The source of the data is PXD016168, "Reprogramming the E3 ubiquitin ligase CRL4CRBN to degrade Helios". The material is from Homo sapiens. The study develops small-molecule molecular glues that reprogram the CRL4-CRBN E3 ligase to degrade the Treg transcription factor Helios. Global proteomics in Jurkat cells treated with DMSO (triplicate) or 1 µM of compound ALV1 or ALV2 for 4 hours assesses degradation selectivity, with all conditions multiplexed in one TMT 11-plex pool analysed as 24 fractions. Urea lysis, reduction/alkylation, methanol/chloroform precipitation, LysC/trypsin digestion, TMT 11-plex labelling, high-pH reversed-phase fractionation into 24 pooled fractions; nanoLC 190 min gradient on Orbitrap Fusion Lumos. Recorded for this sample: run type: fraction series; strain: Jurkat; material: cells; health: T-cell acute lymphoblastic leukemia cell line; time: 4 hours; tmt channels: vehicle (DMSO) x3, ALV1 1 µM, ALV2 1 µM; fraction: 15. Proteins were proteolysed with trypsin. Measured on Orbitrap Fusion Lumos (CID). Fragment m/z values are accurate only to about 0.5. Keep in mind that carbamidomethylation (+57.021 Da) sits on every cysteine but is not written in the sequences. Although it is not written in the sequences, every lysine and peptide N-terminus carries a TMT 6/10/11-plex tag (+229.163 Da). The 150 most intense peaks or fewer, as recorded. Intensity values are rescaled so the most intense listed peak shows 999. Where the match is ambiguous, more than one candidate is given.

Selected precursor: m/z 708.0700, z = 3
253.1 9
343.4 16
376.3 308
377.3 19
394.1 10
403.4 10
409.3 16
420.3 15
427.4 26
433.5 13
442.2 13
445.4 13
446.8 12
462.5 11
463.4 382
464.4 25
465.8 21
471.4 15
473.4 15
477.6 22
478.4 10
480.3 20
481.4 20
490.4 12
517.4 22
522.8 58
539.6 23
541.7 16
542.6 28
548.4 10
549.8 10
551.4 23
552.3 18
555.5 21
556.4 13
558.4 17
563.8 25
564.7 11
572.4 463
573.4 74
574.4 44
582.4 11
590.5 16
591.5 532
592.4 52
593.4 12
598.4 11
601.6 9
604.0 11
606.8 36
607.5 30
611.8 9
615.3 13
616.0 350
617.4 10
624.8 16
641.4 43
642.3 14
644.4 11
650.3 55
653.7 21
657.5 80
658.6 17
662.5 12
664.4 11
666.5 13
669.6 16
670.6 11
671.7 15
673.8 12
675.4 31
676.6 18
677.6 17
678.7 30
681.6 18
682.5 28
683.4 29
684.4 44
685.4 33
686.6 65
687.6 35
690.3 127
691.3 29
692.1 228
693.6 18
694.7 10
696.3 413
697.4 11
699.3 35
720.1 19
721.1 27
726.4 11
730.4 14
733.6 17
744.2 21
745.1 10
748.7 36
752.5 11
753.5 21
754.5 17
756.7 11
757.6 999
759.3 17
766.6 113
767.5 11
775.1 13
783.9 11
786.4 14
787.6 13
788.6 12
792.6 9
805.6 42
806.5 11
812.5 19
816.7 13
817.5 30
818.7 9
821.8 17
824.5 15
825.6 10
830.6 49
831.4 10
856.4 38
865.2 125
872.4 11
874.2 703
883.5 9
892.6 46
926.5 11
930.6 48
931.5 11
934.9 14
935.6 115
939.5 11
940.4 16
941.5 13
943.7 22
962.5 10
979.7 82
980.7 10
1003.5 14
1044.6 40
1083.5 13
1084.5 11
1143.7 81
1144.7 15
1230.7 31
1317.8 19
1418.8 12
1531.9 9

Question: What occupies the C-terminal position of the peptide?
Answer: The residue is lysine (K).

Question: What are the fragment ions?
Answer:
ion	m/z
y1	376.3
y2	463.4
y3	591.5
y5	805.6
y6	892.6
y7	979.7
y10^2+	653.7
b4	657.5
b5	817.5
b6	930.6
b7	1044.6
b7^2+	522.8
b8	1143.7
b8^2+	572.4
b9	1230.7
b9^2+	616.0
b12^2+	766.6
b13^2+	830.6
b14^2+	874.2
y4-H2O	686.6
b12-H2O^2+	757.6
b14-H2O^2+	865.2
y1 M+1	377.3
y2 M+1	464.4
y3 M+1	592.4
b4 M+1	658.6
y5 M+1	806.5
b5 M+1	818.7
b6 M+1	931.5
y7 M+1	980.7
b8 M+1	1144.7

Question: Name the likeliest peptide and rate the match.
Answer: IQSVCLNVSSTLQSK
Certainty: secure
Lower-ranked matches: nothing close

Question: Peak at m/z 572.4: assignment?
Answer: Assignment for m/z 572.4: b8^2+, i.e. the first 8 residues (IQSVCLNV), charge 2+.

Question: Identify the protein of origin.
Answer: Integrator complex subunit 7 (INTS7, Q9NVH2), residues 847 to 861.

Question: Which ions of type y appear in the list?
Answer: y1, y2, y3, y5, y6, y7 and y10.

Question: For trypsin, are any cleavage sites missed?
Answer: None were missed.